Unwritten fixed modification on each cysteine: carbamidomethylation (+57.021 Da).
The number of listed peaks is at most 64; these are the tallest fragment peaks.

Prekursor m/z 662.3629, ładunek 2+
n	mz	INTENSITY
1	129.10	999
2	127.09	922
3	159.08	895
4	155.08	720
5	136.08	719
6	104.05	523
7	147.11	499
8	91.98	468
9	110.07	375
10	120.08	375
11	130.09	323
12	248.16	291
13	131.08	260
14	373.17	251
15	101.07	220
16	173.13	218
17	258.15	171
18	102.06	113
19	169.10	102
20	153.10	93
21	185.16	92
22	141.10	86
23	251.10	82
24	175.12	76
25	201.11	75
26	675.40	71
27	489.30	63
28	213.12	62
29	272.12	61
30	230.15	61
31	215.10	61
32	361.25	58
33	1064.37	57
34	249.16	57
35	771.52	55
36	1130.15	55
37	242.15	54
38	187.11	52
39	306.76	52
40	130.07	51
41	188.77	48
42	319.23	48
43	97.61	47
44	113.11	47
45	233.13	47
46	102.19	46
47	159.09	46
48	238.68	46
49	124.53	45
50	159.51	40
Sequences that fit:
1) TGVDYISVGALTK (confidence 99%)
Modifications: none | Calculated monoisotopic mass: 1322.7082 Da | Mass error: +2.3 ppm | Bonds covered: 8 of 12 | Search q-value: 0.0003 | Measured neutral mass: 1322.711 Da | Residues whose order the peaks leave open: T1-G2, Y5-I6, S7-V8, G9-A10
Peaks accounted for:
- y1+, 147.11
- y2+, 248.16
- y3+, 361.25
- y5+, 489.30
- y7+, 675.40
- b2+, 159.08
- b3+, 258.15
- b4+, 373.17
- y1-H2O+, 129.10
- y1-NH3+, 130.09
- a2+, 131.08
- a3+, 230.15
- internal-GAL, 242.15
- internal-GVD, 272.12
- imm. Y, 136.08

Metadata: This one is from Vibrio anguillarum. Protein cleavage by trypsin. Mass spectrometer Q Exactive, fragmentation HCD.